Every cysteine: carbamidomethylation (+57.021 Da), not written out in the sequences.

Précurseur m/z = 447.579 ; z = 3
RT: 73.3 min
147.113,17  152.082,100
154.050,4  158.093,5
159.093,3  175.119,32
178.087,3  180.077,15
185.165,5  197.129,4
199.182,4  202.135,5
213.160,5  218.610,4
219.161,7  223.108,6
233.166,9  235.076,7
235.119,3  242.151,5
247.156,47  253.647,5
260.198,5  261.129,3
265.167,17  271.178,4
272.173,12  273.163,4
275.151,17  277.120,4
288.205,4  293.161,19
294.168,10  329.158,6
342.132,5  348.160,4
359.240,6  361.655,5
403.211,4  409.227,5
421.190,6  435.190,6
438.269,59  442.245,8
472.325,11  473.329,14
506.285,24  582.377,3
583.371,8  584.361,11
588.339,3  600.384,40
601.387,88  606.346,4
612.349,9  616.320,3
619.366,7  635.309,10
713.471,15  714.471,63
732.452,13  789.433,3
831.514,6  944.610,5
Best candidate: not identified
Neutral mass: 1339.715 Da

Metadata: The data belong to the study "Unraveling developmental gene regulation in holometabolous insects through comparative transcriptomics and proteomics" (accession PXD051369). The sample derives from Bombyx mori. Sample details: material: whole animal; time: pupa, day 3 post-pupation; stage: pupa. Proteins were digested with trypsin. Instrument = Orbitrap Exploris 480; fragmentation = HCD.